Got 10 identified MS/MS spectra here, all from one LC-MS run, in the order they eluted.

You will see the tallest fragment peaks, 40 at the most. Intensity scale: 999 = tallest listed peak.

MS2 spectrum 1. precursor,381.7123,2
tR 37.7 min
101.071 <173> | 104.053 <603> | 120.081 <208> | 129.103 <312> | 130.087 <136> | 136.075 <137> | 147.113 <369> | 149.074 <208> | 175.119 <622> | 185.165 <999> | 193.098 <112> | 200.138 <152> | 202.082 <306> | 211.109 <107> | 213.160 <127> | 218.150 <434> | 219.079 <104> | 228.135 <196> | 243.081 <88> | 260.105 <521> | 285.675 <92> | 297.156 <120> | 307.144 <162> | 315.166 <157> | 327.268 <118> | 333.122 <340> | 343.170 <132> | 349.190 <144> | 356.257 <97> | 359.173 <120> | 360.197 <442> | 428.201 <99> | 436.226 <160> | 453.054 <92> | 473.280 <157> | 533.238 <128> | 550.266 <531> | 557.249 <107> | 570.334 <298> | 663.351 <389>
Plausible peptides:
* VLNSMAK, probability 0.99
Chemical formula: C32H59N9O10S
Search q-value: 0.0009
From protein: ParA family protein (JM40, Q83XH5)
Precursor neutral mass: 761.410 Da
Identified fragments:
104.053,imm M
129.103,y1-H2O
130.087,y1-NH3
147.113,y1
185.165,a2
200.138,y2-H2O
202.082,NS internal
213.160,b2
218.150,y2
219.079,SM internal
228.135,LN internal
297.156,LNS-H2O internal
315.166,LNS internal
333.122,NSM internal
349.190,y3
436.226,y4
533.238,y5-NH3
550.266,y5
663.351,y6

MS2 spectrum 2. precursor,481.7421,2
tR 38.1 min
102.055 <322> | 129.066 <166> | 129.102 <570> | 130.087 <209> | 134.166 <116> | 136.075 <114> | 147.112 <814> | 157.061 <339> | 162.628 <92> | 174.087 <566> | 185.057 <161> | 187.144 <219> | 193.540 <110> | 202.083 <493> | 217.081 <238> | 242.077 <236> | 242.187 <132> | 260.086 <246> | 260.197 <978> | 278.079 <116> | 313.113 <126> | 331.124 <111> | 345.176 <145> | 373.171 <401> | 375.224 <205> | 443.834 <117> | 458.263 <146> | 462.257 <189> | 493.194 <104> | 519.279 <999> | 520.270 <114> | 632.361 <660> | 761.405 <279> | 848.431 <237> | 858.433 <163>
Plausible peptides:
* NSELGSDLK, probability 0.99
Chemical formula: C39H67N11O17
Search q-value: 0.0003
From protein: Type VI secretion system contractile sheath large subunit (tssC, A0AAW4AG65)
Precursor neutral mass: 961.470 Da
Identified fragments:
102.055,imm E
129.102,y1-H2O
130.087,y1-NH3
147.112,y1
174.087,a2
185.057,b2-NH3
202.083,b2
217.081,SE internal
242.077,GSD-H2O internal
242.187,y2-H2O
260.086,GSD internal
260.197,y2
313.113,b3-H2O
331.124,b3
373.171,LGSD internal
375.224,y3
462.257,y4
519.279,y5
632.361,y6
761.405,y7
848.431,y8

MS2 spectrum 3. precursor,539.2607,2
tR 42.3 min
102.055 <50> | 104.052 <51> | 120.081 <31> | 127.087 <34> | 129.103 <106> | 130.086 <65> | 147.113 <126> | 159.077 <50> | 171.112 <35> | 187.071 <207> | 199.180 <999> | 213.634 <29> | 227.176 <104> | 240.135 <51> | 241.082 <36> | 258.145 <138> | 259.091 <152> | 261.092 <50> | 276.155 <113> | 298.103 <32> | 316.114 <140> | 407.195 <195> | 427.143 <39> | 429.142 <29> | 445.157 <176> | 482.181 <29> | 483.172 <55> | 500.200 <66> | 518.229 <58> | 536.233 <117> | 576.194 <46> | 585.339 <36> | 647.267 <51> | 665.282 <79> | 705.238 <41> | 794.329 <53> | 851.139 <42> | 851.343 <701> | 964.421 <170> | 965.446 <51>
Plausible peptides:
* IIGEEEMEK, probability 0.99
Chemical formula: C45H76N10O18S
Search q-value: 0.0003
From protein: Probable cytosol aminopeptidase (pepA, A0A191W6A9)
Precursor neutral mass: 1076.507 Da
Identified fragments:
102.055,imm E
104.052,imm M
129.103,y1-H2O
130.086,y1-NH3
147.113,y1
159.077,GE-CO internal
171.112,IG internal
187.071,GE internal
199.180,a2
227.176,b2
241.082,EE-H2O internal
258.145,y2-H2O
259.091,EE internal
261.092,EM internal
276.155,y2
298.103,GEE-H2O internal
316.114,GEE internal
407.195,y3
445.157,GEEE internal
518.229,y4-H2O
536.233,y4
647.267,y5-H2O
665.282,y5
794.329,y6
851.343,y7
964.421,y8

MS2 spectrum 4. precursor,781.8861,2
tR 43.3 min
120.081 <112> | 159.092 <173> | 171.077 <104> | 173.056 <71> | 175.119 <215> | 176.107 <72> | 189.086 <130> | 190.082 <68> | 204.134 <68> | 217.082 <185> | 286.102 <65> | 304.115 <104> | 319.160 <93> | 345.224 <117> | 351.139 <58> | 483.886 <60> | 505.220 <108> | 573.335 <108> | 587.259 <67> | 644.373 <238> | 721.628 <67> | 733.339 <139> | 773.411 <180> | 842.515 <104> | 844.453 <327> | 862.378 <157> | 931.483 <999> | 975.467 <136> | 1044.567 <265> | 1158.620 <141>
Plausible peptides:
* TDSTNLSAEAVEAVR, probability 0.99
Chemical formula: C63H107N19O27
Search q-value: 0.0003
From protein: DNA topoisomerase 1 (topA, A0ABR9Z524)
Precursor neutral mass: 1561.758 Da
Identified fragments:
175.119,y1
189.086,a2
217.082,b2
286.102,b3-H2O
304.115,b3
345.224,y3
573.335,y5
644.373,y6
773.411,y7
844.453,y8
931.483,y9
1044.567,y10
1158.620,y11

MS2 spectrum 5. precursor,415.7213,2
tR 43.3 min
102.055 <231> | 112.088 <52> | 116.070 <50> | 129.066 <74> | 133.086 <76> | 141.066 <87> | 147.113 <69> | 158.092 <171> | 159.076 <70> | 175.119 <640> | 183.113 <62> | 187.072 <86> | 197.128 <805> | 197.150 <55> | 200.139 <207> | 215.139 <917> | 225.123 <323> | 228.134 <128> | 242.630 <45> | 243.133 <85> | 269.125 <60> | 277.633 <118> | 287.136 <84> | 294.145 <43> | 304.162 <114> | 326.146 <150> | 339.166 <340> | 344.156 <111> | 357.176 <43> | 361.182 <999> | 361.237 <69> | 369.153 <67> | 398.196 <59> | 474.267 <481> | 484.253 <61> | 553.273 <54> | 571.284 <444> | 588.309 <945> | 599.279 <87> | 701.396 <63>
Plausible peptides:
* ELNLGER, probability 0.99
Chemical formula: C34H59N11O13
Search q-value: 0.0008
From protein: Probable cytosol aminopeptidase (pepA, A0A191W6A9)
Precursor neutral mass: 829.428 Da
Identified fragments:
102.055,a1
112.088,imm R-NH3
158.092,y1-NH3
159.076,GE-CO internal
175.119,y1
187.072,GE internal
200.139,LN-CO internal
215.139,a2
225.123,b2-H2O
228.134,LN internal
243.133,b2
287.136,y2-NH3
304.162,y2
339.166,b3-H2O
344.156,y3-NH3
357.176,b3
361.182,y3
474.267,y4
571.284,y5-NH3
588.309,y5
701.396,y6

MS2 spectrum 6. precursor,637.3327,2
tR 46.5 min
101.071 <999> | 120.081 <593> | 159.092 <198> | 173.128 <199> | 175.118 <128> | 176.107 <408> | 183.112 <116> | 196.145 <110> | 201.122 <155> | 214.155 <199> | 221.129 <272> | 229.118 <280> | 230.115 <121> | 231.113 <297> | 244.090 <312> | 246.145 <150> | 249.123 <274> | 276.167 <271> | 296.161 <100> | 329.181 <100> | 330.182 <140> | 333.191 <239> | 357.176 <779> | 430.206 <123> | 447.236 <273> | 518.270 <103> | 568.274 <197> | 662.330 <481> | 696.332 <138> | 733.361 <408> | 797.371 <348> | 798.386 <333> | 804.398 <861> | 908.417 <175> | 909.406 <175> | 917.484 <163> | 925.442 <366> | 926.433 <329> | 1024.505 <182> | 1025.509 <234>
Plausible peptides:
* LDQIAAGSANWK, probability 0.99
Chemical formula: C56H88N16O18
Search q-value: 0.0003
From protein: DNA topoisomerase 1 (topA, A0ABR9Z524)
Precursor neutral mass: 1272.651 Da
Identified fragments:
101.071,imm Q
159.092,imm W
201.122,a2
229.118,b2
329.181,a3
333.191,y2
357.176,b3
430.206,y3-NH3
447.236,y3
518.270,y4
662.330,y6
733.361,y7
804.398,y8
917.484,y9
Likely interfering peptide: FTVQTQYETR/2 at m/z 636.81, with y1 175.118, b2 249.123, y2 276.167, y4 568.274, y5 696.332, y7 925.442, y8 1024.505

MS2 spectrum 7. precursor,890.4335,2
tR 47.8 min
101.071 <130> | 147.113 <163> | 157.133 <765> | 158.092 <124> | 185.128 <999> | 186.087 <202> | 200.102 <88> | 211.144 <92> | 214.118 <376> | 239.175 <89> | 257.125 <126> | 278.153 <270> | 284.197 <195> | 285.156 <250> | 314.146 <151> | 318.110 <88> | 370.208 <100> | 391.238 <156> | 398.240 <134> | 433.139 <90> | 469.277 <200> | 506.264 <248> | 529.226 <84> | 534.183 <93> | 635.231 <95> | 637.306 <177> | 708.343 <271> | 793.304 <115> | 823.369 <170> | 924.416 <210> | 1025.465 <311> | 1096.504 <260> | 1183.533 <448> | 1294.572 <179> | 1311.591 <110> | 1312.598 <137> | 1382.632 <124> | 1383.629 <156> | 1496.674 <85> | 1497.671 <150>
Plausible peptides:
* ALVNAQSATTDAMDIMK, probability 0.99
Chemical formula: C73H126N20O27S2
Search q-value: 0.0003
Precursor neutral mass: 1778.852 Da
Identified fragments:
101.071,imm Q
147.113,y1
157.133,a2
158.092,NA-CO internal
185.128,b2
186.087,NA internal
200.102,AQ internal
214.118,VN internal
278.153,y2
284.197,b3
285.156,VNA internal
314.146,NAQ internal
318.110,DAM internal
391.238,y3
398.240,b4
433.139,DAMD internal
469.277,b5
506.264,y4
637.306,y5
708.343,y6
823.369,y7
924.416,y8
1025.465,y9
1096.504,y10
1183.533,y11
1294.572,y12-NH3
1311.591,y12
1312.598,y12 isotope
1382.632,y13
1383.629,y13 isotope
1496.674,y14
1497.671,y14 isotope

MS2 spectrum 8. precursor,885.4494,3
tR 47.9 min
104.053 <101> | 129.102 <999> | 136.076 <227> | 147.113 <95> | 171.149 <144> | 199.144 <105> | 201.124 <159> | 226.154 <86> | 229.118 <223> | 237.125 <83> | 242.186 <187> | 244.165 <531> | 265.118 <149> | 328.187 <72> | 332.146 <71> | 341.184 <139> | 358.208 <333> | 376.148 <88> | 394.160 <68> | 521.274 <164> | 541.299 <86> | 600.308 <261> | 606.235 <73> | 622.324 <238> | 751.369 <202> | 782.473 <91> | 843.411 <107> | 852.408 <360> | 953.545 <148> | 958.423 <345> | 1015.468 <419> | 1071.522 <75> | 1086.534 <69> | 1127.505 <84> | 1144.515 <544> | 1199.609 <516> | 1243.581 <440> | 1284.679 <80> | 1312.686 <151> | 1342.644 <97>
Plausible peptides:
* LKPTLSAAGNMDIVVEYTETYNPK, probability 0.99
Chemical formula: C118H188N28O39S
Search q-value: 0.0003
From protein: Viral coat protein P2 N-terminal domain-containing protein (EAY07_15855, A0AAW4ARE3)
Precursor neutral mass: 2653.326 Da
Identified fragments:
104.053,imm M
129.102,y1-H2O
136.076,imm Y
147.113,y1
171.149,VV-CO internal
199.144,VV internal
201.124,LS internal
226.154,y2-H2O
229.118,DI internal
237.125,YT-CO internal
242.186,b2
244.165,y2
265.118,YT internal
328.187,DIV internal
332.146,TET internal
341.184,y3-NH3
358.208,y3
376.148,EYT-H2O internal
394.160,EYT internal
521.274,y4
541.299,PTLSAA internal
600.308,b12²⁺
622.324,y5
751.369,y6
782.473,b8
852.408,y7
953.545,b10
1015.468,y8
1144.515,y9
1199.609,b12
1243.581,y10
1312.686,b13
1342.644,y11

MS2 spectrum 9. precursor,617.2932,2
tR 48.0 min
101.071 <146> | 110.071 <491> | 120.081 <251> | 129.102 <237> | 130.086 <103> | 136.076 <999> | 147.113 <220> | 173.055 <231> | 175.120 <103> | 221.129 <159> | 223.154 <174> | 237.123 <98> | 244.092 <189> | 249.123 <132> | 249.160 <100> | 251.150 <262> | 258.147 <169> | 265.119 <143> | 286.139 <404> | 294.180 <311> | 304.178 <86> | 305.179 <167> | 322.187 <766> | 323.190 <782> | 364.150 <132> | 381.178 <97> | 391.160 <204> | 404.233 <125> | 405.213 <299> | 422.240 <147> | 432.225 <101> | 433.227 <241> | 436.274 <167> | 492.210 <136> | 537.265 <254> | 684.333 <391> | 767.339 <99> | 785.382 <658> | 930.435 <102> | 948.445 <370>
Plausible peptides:
* DGLYTFDQFK, probability 0.99
Chemical formula: C58H80N12O18
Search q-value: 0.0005
From protein: Probable cytosol aminopeptidase (pepA, A0A191W6A9)
Precursor neutral mass: 1232.572 Da
Identified fragments:
101.071,imm Q
120.081,imm F
129.102,y1-H2O
130.086,y1-NH3
136.076,imm Y
147.113,y1
173.055,b2
221.129,TF-CO internal
237.123,YT-CO internal
244.092,DQ internal
249.123,TF internal
258.147,a3
265.119,YT internal
286.139,b3
294.180,y2
364.150,TFD internal
391.160,FDQ internal
405.213,y3-NH3
422.240,y3
492.210,TFDQ internal
537.265,y4
684.333,y5
785.382,y6
930.435,y7-H2O
948.445,y7

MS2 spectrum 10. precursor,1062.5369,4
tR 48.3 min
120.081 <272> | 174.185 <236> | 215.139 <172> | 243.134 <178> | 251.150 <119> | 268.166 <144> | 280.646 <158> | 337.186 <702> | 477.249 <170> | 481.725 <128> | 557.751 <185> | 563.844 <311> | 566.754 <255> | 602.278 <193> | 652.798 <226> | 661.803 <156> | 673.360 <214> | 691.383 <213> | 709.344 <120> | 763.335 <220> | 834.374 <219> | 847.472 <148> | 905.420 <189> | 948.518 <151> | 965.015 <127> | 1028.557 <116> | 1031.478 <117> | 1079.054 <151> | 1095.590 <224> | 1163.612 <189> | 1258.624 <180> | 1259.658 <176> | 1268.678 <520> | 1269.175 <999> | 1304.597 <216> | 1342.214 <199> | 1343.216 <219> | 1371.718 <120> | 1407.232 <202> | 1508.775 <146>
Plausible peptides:
* MPSFSNVAAGSTATLEFPLGLSYHFLHLYFTGVTLAQMK, probability 0.90
Chemical formula: C198H296N46O54S2
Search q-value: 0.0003
Precursor neutral mass: 4246.118 Da
Identified fragments:
120.081,imm F
215.139,TL internal
243.134,LE internal
251.150,LH internal
268.166,PLG internal
337.186,y6-H2O²⁺
477.249,y4
691.383,y6
763.335,b7
834.374,b8
847.472,y8
905.420,b9
948.518,y9
1095.590,y10
1163.612,y20²⁺
1259.658,y22-H2O²⁺
1268.678,y22²⁺
1269.175,y22²⁺ isotope
1304.597,b14-H2O
1342.214,y23²⁺
1371.718,y12
1508.775,y13

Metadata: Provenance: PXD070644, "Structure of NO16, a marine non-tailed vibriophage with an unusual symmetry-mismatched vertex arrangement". Species in the dataset: Vibrio anguillarum and Elsinorevirus NO16. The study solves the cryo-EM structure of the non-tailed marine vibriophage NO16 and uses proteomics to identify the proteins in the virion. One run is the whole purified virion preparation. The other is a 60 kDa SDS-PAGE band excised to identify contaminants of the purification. Sample conditions: strain: NO16; material: purified virions; extract: S-Trap trypsin digestion; genome: MH730557. Enzymatic digestion was performed using trypsin. Spectra from Orbitrap Exploris 240, fragmentation method HCD.